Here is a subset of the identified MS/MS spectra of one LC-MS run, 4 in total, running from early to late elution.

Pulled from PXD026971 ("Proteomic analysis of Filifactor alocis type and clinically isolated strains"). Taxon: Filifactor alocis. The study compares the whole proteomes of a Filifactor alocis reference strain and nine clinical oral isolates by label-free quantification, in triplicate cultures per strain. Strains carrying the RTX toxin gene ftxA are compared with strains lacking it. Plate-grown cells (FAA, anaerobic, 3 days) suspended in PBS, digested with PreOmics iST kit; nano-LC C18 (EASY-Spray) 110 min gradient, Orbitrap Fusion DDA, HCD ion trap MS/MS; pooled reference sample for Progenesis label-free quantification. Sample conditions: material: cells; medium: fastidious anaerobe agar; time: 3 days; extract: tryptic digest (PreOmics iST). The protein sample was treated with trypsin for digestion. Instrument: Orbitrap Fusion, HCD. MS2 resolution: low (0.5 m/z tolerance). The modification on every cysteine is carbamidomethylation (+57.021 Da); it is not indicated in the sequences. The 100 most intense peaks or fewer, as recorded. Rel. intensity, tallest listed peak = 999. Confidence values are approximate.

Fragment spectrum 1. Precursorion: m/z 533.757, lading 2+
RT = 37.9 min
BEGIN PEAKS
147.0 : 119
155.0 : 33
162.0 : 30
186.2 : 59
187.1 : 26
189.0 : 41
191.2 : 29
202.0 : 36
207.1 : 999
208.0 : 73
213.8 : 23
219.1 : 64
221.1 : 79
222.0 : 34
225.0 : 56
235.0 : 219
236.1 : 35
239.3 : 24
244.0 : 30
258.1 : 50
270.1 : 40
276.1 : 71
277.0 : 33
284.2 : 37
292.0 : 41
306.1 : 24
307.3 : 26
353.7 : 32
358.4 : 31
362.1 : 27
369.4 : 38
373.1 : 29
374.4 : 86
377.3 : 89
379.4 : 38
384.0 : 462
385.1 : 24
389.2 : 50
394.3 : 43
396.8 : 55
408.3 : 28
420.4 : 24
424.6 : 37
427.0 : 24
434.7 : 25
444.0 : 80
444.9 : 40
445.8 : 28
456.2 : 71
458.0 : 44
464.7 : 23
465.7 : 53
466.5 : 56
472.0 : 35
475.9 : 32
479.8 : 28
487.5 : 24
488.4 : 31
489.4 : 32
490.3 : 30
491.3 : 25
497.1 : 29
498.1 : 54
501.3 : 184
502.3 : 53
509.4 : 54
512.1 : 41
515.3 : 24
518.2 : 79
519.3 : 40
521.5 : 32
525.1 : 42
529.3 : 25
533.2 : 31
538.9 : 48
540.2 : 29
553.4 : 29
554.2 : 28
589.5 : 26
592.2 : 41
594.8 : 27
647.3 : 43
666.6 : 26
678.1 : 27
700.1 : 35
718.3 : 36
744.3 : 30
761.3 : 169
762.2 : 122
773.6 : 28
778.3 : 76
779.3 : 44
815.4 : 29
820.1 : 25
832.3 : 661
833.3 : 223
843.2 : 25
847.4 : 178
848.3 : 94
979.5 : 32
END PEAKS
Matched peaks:
147.0	y1+
207.1	a2+
235.0	b2+
276.1	y2+
306.1	b3+
389.2	y3+
501.3	y4-NH3+
502.3	y4-NH3+ 13C
518.2	y4+
678.1	b6+
761.3	y6+
832.3	y7+
833.3	y7+ 13C
979.5	y8+
ID: SFANEEIEK
Confidence: secure
Theoretical neutral mass: 1065.4979 Da
Bond coverage: 7 of 8
Stretches of unproven order: N4-E5

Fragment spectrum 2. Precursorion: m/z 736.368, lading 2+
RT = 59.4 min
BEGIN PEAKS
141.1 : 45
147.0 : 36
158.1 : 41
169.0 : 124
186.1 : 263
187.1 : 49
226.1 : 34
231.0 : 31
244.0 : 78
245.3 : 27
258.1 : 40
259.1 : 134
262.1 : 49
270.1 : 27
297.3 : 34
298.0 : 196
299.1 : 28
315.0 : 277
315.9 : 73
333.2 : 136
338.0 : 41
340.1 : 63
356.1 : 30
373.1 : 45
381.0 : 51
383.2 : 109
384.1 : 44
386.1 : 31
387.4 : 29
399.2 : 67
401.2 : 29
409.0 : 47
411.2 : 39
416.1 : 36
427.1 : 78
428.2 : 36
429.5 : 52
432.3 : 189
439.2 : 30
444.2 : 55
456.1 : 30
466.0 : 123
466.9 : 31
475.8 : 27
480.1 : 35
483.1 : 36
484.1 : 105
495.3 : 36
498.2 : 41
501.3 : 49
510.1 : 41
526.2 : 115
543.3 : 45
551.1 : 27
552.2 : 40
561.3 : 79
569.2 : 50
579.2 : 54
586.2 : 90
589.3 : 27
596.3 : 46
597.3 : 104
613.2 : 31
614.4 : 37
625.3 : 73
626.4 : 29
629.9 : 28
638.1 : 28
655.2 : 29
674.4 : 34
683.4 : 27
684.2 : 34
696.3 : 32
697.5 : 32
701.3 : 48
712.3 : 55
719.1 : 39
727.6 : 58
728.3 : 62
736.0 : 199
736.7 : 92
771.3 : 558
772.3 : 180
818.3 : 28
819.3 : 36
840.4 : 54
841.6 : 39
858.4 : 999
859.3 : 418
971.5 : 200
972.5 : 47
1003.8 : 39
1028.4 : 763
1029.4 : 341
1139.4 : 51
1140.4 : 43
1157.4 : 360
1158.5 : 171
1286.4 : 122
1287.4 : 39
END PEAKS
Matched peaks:
147.0	y1+
158.1	a2+
169.0	b2-NH3+
186.1	b2+
262.1	y2+
298.0	b3-NH3+
315.0	b3+
333.2	y3+
416.1	a4+
427.1	b4-NH3+
432.3	y4+
444.2	b4+
483.1	b5-H2O+
484.1	b5-NH3+
543.3	y5-H2O+
561.3	y5+
586.2	a6+
597.3	b6-NH3+
674.4	y6+
684.2	b7-NH3+
701.3	b7+
771.3	y7+
772.3	y7+ 13C
840.4	y8-H2O+
858.4	y8+
859.3	y8+ 13C
971.5	y9+
972.5	y9+ 13C
1028.4	y10+
1029.4	y10+ 13C
1157.4	y11+
1158.5	y11+ 13C
1286.4	y12+
1287.4	y12+ 13C
ID: ANEEGISPLEVADK
Confidence: secure
Theoretical neutral mass: 1470.7202 Da
Bond coverage: 12 of 13
Stretches of unproven order: A1-N2

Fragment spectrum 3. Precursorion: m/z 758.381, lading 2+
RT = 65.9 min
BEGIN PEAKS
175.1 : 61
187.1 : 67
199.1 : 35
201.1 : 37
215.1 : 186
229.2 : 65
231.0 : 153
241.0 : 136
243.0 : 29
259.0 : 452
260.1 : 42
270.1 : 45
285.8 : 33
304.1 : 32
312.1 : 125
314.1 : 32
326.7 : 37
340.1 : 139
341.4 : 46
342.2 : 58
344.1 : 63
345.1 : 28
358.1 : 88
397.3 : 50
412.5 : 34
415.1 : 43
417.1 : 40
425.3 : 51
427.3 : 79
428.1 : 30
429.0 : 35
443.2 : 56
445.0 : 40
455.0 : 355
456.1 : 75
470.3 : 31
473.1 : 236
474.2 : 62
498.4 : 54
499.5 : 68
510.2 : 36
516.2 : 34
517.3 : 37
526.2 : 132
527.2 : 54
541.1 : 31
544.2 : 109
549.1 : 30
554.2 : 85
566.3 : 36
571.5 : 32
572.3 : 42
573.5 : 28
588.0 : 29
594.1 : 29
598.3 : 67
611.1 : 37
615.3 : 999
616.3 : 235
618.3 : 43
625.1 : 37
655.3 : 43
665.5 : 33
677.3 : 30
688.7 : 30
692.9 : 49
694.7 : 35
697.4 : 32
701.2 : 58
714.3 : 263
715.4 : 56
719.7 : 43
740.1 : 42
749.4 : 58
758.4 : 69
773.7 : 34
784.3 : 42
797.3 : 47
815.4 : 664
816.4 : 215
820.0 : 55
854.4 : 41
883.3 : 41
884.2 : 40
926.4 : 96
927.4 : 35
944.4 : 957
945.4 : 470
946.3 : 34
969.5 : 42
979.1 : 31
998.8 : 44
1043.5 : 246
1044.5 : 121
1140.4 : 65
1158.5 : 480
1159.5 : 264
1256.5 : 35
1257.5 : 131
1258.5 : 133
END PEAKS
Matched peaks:
175.1	y1+
231.0	a2+
241.0	b2-H2O+
259.0	b2+
304.1	y2+
340.1	b3-H2O+
358.1	b3+
417.1	y3+
445.0	a4+
455.0	b4-H2O+
456.1	b4-H2O+ 13C
473.1	b4+
474.2	b4+ 13C
544.2	a5+
554.2	b5-H2O+
572.3	b5+
598.3	y5-NH3+
615.3	y5+
616.3	y5+ 13C
697.4	y6-NH3+
701.2	b6+
714.3	y6+
715.4	y6+ 13C
784.3	b7-H2O+
797.3	y7-H2O+
815.4	y7+
816.4	y7+ 13C
883.3	b8-H2O+
926.4	y8-H2O+
944.4	y8+
945.4	y8+ 13C
1043.5	y9+
1044.5	y9+ 13C
1140.4	y10-H2O+
1158.5	y10+
1159.5	y10+ 13C
1257.5	y11+
ID: EEVDVETVPTLER
Confidence: secure
Theoretical neutral mass: 1514.7464 Da
Bond coverage: 10 of 12
Stretches of unproven order: P9-T10

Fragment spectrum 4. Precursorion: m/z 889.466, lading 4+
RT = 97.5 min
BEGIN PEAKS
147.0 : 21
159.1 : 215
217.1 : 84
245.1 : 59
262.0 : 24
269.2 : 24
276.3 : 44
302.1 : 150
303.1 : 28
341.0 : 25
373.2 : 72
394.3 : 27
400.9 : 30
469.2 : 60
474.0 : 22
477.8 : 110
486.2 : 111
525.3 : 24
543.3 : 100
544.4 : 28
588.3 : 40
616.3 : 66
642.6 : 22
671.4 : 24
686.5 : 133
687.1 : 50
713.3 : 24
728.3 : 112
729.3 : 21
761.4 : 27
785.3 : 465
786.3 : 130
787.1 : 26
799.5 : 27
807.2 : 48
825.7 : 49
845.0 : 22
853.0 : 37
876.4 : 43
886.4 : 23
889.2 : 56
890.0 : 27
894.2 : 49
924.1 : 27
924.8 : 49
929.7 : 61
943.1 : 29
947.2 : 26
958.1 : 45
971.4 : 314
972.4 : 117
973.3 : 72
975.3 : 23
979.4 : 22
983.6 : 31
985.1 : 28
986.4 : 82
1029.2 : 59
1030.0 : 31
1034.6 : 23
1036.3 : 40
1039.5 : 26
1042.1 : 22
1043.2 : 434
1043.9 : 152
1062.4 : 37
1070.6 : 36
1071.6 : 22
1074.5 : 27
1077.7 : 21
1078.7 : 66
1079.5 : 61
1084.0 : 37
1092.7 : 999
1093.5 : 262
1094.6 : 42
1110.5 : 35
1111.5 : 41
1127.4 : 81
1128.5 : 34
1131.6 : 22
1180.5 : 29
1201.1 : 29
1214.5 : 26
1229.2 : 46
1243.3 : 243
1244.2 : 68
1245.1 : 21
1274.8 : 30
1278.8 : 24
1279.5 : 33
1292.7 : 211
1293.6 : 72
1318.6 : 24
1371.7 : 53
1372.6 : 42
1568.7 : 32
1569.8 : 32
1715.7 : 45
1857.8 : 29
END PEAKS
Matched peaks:
147.0	y1+
159.1	immonium W
486.2	y4+
525.3	y5-H2O+
543.3	y5+
544.4	y5+ 13C
588.3	a6+
616.3	b6+
671.4	y6+
686.5	y13++
713.3	b7+
728.3	y7+
729.3	y7+ 13C
785.3	y8+
786.3	y8+ 13C
876.4	b8+
958.1	b18++
971.4	y9+
972.4	y9+ 13C
986.4	b19++
1039.5	b9+
1043.2	b20++
1070.6	y10+
1071.6	y10+ 13C
1092.7	b21++
1127.4	y11+
1128.5	y11+ 13C
1243.3	b24++
1292.7	b25++
1318.6	b12-H2O+
1371.7	y13+
1372.6	y13+ 13C
1857.8	b17+
ID: KAVGIFPYYAPEEIAHAGGLVPFGVWGGQGPIEK
Confidence: secure
Theoretical neutral mass: 3553.8398 Da
Bond coverage: 18 of 33
Stretches of unproven order: K1-F6, A10-A17, P22-F23, P31-E33